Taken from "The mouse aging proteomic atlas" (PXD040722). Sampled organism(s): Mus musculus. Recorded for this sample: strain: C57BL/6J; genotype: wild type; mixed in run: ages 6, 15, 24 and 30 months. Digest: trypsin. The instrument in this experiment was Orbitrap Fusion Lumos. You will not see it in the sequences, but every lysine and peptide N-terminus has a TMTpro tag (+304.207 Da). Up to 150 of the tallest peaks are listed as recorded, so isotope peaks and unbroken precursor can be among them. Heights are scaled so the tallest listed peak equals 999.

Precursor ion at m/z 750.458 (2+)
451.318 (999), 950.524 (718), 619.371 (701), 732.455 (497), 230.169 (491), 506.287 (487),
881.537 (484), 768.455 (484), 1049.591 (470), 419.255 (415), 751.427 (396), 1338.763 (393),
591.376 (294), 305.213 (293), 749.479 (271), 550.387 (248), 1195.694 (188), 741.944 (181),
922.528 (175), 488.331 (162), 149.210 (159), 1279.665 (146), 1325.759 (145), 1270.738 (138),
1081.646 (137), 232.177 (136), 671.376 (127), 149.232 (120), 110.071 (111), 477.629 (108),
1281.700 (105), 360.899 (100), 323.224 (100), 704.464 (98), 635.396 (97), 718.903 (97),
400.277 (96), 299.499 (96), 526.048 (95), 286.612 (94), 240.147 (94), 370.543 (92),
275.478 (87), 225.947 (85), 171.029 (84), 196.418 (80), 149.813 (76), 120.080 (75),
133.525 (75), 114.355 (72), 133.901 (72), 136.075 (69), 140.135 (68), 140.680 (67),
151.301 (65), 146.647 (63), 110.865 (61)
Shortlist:
  NSLLW(diox)VK (confidence 45%)
  NSILW(diox)VK (confidence 45%)
  another sequence or form (confidence 10%)
Neutral mass: 1498.901 Da
Marked peaks for the first candidate: {"305.21": "cleaved tag", "419.26": "b1", "451.32": "y1", "506.29": "b2", "550.39": "y2", "591.38": "a3", "619.37": "b3", "704.46": "a4", "732.46": "b4", "741.94": "prec-NH3 2+", "768.46": "y3", "881.54": "y4", "922.53": "a5", "950.52": "b5", "1049.59": "b6", "1081.65": "y6"}